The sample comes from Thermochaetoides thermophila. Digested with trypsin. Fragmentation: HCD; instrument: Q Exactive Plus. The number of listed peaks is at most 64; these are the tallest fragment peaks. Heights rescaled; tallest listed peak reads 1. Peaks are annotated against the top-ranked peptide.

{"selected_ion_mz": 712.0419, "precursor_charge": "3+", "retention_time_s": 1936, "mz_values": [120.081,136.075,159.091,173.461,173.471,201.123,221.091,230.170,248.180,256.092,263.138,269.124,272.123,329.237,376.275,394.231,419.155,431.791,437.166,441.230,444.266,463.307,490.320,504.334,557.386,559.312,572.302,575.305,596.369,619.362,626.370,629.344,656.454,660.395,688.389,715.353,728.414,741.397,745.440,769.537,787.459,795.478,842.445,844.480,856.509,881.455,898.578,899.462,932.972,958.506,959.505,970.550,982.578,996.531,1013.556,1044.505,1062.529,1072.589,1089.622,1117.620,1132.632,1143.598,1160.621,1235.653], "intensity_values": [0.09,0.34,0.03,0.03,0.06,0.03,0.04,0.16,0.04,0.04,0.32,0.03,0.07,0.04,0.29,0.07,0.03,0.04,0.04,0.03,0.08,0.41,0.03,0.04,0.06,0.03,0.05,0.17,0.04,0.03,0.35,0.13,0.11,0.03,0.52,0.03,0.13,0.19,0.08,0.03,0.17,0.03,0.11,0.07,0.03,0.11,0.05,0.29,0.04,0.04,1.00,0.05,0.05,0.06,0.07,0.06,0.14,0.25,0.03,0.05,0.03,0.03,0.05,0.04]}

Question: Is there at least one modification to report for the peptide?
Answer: Yes, the peptide is modified: a TMT 6/10/11-plex tag on the N-terminus and a TMT 6/10/11-plex tag on K15.

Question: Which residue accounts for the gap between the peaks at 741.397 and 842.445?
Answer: Observed 101.048, residue mass 101.048, matched to threonine (T).

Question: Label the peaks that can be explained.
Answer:
  376.275 y1 +K[TMT6plex]
  463.307 y2 +S
  626.370 y3 +Y
  741.397 y4 +D
  842.445 y5 +T
  899.462 y6 +G
  1062.529 y7 +Y
  329.237 b1 +[TMT6plex]-V
  444.266 b2 +D
  575.305 b3 +M
  688.389 b4 +L
  787.459 b5 +V
  844.480 b6 +G
  959.505 b7 +D
  1072.589 b8 +I
  1235.653 b9 +Y
  881.455 y6-18
  441.230 y6-18^2
  715.353 y11-17^2
  660.395 a4
  221.091 int. YG
  272.123 int. VGD
  437.166 int. YGTD
  136.075 immonium Y
  230.170 cleaved tag

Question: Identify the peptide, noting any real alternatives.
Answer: [TMT6plex]-VDMLVGDIYGTDYSK[TMT6plex]
Estimated confidence: 99%

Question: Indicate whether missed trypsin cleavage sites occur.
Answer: The peptide contains none.

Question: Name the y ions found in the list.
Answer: y1, y2, y3, y4, y5, y6 and y7.

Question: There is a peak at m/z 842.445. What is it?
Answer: m/z 842.445 is y5: the last 5 residues (TDYSK), charge 1+.